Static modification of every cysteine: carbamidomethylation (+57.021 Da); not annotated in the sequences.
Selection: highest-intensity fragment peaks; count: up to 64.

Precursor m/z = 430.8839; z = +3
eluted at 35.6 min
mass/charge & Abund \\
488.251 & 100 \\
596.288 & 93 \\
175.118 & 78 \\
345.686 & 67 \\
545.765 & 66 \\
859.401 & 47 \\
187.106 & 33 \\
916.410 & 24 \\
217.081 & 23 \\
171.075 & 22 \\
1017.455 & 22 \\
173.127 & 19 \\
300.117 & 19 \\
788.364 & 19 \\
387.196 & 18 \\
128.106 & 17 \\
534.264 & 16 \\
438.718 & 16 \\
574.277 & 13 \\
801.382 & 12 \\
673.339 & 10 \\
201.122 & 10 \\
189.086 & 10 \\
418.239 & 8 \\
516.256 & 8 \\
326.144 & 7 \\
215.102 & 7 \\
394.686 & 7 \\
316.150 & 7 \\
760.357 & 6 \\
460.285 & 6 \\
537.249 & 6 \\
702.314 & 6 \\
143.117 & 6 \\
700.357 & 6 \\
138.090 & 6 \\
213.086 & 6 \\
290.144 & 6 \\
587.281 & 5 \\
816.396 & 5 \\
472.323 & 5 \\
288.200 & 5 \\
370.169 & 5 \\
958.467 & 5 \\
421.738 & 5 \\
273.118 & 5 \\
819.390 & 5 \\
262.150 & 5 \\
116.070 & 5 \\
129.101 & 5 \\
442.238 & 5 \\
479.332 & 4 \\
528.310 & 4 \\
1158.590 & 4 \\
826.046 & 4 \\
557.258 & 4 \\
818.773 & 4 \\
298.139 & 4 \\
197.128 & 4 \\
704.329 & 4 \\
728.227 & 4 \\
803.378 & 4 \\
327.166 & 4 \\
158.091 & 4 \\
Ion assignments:
y1 +R	175.118
y2 +D	290.144
y3 +P	387.196
y4 +F	534.264
y5 2+ +R	345.686
y7 2+ +AD	438.718
y8 2+ +V	488.251
y9 2+ +D	545.765
y10 2+ +T	596.288
b2 +VT	201.122
b3 +D	316.150
y1-NH3	158.091
y2-NH3	273.118
y3-NH3	370.169
y4-H2O	516.256
y5-NH3	673.339
y6-NH3	788.364
y6-NH3 2+	394.686
y7-NH3	859.401
y8-NH3	958.467
y9-NH3 2+	537.249
y10-H2O 2+	587.281
b3-H2O	298.139
a2	173.127
int(DV-CO)	187.106
int(TD-CO)	189.086
int(PD)	213.086
int(DV)	215.102
int(TD)	217.081
int(VADR)	442.238
Ranking:
#1 VTDVADRFPDR: very strong
Monoisotopic mass: 1289.6364 Da
Precursor error: -5.1 ppm
Matched intensity: 73%
Bonds covered: 9 of 10
Order taken from the database: A5-D6

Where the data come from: The protein sample was treated with trypsin for digestion. These are HCD spectra acquired on Orbitrap Fusion Lumos.